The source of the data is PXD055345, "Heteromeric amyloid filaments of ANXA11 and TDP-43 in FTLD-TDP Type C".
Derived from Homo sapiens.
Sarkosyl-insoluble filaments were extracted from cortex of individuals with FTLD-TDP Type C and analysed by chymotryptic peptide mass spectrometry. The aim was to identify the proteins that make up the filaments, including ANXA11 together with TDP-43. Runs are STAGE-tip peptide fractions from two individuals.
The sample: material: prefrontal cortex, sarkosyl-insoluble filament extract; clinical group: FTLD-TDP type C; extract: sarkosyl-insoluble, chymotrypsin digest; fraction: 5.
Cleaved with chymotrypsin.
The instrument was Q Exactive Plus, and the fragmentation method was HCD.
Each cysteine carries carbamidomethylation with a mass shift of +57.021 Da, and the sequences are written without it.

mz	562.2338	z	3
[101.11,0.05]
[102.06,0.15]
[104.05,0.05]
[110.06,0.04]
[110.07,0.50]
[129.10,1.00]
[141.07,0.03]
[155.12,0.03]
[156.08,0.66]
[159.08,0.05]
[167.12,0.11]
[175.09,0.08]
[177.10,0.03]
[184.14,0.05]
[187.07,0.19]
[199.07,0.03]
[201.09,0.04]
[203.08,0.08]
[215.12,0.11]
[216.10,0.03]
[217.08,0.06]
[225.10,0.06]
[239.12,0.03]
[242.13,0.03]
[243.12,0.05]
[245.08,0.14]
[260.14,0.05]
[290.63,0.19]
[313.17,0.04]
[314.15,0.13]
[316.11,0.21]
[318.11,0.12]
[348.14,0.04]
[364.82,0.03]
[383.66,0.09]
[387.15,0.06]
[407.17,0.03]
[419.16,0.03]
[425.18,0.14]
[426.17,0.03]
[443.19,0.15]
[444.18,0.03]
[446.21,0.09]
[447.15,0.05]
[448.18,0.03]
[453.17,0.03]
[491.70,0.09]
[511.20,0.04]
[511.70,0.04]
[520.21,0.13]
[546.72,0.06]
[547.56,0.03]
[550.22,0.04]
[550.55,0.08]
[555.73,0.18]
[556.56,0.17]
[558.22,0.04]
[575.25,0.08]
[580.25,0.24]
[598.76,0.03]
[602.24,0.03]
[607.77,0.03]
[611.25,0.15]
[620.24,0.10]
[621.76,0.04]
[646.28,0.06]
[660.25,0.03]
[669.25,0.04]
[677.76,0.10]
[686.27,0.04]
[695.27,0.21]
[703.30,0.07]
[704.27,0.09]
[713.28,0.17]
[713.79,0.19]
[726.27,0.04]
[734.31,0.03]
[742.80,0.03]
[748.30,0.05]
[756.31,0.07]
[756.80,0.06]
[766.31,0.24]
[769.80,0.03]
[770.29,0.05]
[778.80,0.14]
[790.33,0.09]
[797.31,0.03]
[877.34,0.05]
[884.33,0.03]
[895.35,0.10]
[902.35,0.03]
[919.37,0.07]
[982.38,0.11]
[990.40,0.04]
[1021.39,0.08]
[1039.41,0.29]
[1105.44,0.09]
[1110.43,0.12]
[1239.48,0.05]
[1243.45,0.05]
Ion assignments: 156.08 is y1 +H, 314.15 is y3 +GT, 443.19 is y4 +E, 580.25 is y5 +H, 290.63 is y5(2+), 695.27 is y6 +D, 348.14 is y6(2+), 766.31 is y7 +A, 383.66 is y7(2+), 895.35 is y8 +E, 448.18 is y8(2+), 982.38 is y9 +S, 491.70 is y9(2+), 1039.41 is y10 +G, 520.21 is y10(2+), 1110.43 is y11 +A, 555.73 is y11(2+), 1239.48 is y12 +E, 620.24 is y12(2+), 677.76 is y13(2+) +D, 713.28 is y14(2+) +A, 778.80 is y15(2+) +M, 260.14 is b2 +KM, 446.21 is b4 +AD, 575.25 is b5 +E, 646.28 is b6 +A, 703.30 is b7 +G, 790.33 is b8 +S, 919.37 is b9 +E, 1105.44 is b11 +AD, 621.76 is b12(2+) +H, 686.27 is b13(2+) +E, 239.12 is y2-H2O, 425.18 is y4-H2O, 748.30 is y7-H2O, 877.34 is y8-H2O, 1021.39 is y10-H2O, 511.20 is y10-H2O(2+), 546.72 is y11-H2O(2+), 611.25 is y12-H2O(2+), 704.27 is y14-H2O(2+), 769.80 is y15-H2O(2+), 242.13 is b2-H2O, 243.12 is b2-NH3, 313.17 is b3-H2O, 558.22 is b5-NH3, 902.35 is b9-NH3, 756.31 is b15-H2O(2+), 756.80 is b15-NH3(2+), 101.11 is a1, 556.56 is parent-NH3(3+), 141.07 is int GT-H2O, 159.08 is int GT, 175.09 is int MA-CO, 187.07 is int AD, 199.07 is int SE-H2O, 201.09 is int EA, 203.08 is int MA, 216.10 is int AGS, 217.08 is int SE, 245.08 is int DE, 316.11 is int ADE, 318.11 is int MAD, 387.15 is int ADEA, 447.15 is int MADE, 453.17 is int EADH, 102.06 is immonium E, 104.05 is immonium M, 110.07 is immonium H, 511.70 is y10-H2O(2+) isotope, 713.79 is y14(2+) isotope, 770.29 is y15-H2O(2+) isotope
Possible sequences: {"KMADEAGSEADHEGTH": "very high, 99%"}
PTMs: none | Formula: C66H101N21O29S | Calculated monoisotopic mass: 1683.6795 Da | Mass error: +0.1 ppm | Explained intensity: 78% | Backbone bonds with an ion: 14 of 15 | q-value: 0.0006 | Protein: Fibrinogen alpha chain (FGA, P02671) | Precursor neutral mass: 1683.680 Da | Residues whose order the peaks leave open: G14-T15